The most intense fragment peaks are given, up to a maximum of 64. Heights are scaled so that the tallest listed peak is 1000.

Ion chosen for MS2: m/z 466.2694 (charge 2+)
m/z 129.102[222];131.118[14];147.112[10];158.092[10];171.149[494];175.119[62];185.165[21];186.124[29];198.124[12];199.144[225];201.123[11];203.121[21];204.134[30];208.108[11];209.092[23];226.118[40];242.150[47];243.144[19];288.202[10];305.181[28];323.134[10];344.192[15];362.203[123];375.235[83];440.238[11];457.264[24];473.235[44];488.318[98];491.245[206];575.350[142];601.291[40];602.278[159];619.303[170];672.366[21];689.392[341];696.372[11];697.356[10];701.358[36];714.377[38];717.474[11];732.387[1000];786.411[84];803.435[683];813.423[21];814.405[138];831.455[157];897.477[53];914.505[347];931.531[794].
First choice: KNNSLSLR
Reliability: 50%
Other candidates: KNNSISLR (confidence 50%)
Measured neutral mass: 930.524 Da
Peak annotations for the leading candidate:
y1 +R 175.119
y2 +L 288.202
y3 +S 375.235
y4 +L 488.318
y5 +S 575.350
y6 +N 689.392
y7 +N 803.435
b2 +KN 243.144
y1-NH3 158.092
y6-NH3 672.366
y7-NH3 786.411
b2-NH3 226.118
prec-H2O++ 457.264
prec 931.531

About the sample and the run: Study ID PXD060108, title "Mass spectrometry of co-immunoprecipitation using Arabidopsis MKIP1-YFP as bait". The sample is from Arabidopsis thaliana. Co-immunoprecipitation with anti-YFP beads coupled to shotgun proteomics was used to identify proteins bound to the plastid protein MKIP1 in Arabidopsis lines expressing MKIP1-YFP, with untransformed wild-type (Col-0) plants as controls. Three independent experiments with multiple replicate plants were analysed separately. Sample conditions: strain: Col-0; extract: anti-YFP co-immunoprecipitate. The protease here was trypsin. Instrument used: Q Exactive. Fragment m/z values are singly charged equivalents where a charge could be assigned, and as recorded otherwise.